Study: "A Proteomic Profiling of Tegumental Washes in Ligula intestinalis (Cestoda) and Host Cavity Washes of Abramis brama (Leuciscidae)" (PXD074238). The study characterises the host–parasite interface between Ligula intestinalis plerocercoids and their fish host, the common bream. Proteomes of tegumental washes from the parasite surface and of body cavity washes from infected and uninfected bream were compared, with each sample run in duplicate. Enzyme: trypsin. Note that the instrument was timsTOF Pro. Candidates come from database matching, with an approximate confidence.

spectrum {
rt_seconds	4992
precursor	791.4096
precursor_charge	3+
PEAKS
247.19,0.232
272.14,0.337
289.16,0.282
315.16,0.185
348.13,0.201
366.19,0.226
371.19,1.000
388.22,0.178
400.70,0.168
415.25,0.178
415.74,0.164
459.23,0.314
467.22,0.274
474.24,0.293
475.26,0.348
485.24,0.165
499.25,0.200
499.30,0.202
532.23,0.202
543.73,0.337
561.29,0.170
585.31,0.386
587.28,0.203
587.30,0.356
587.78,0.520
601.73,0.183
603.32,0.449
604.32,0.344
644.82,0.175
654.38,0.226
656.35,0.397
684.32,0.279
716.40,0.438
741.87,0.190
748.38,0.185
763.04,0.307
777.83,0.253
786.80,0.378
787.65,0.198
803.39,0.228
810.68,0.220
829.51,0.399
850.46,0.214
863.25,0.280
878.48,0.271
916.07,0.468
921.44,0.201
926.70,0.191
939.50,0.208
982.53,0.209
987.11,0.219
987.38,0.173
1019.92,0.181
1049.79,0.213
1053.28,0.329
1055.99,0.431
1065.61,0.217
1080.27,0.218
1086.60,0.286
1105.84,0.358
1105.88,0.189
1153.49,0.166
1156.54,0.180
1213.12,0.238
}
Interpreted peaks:
371.19,internal QEL
603.32,y5
716.40,y6
656.35,y11-NH3++
585.31,y5-H2O
475.26,y4
272.14,y2-NH3
474.24,b5
1086.60,y9
289.16,y2
499.25,internal QELQ
1156.54,b11-NH3
388.22,y3
415.25,y7++
Sequence: MTAGLNQTVQELQELLQSVNR [90%]
Modified residues: none
Chemical formula: C99H170N30O35S
Share of listed intensity explained: 28%
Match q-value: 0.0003